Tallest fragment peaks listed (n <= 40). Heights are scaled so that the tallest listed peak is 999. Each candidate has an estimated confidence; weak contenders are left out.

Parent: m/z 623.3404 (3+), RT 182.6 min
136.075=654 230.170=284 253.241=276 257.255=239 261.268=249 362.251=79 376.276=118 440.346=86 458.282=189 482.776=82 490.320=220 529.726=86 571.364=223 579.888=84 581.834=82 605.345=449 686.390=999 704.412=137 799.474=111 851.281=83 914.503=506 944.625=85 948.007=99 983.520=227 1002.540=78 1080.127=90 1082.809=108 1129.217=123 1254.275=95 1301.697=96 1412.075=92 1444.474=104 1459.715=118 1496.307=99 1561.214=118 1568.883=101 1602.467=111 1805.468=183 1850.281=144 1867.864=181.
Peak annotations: 376.276 -> y1 +K(tmt); 490.320 -> y2 +N; 605.345 -> y3 +D; 704.412 -> y4 +V; 458.282 -> b2 +(tmt)-DL; 571.364 -> b3 +L; 686.390 -> b4 +D; 799.474 -> b5 +L; 914.503 -> b6 +D; 983.520 -> b7-H2O; 136.075 -> Imm-Y; 230.170 -> intact tag
Top candidate: (tmt)-DLLDLDSYVDNK(tmt)
Estimated probability: 0.99
Elemental formula: C77[13C]8H136N16[15N]2O28; Monoisotopic mass: 1866.9981 Da; Bonds covered: 9 of 11; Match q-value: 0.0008; Measured neutral mass: 1866.999 Da; Residues whose order the peaks leave open: D1-L2, S7-Y8

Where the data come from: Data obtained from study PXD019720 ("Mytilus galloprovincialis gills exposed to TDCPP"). Sample species: Mytilus galloprovincialis. The sample: run type: fraction series; material: gills; mixed conditions: control, solvent control (acetone) and TDCPP 10 µg/L at 7 and 28 days; extract: high pH reversed-phase peptide fraction; fraction: fraction 3. The proteins were cleaved with trypsin. Note that the instrument was LTQ Orbitrap Elite.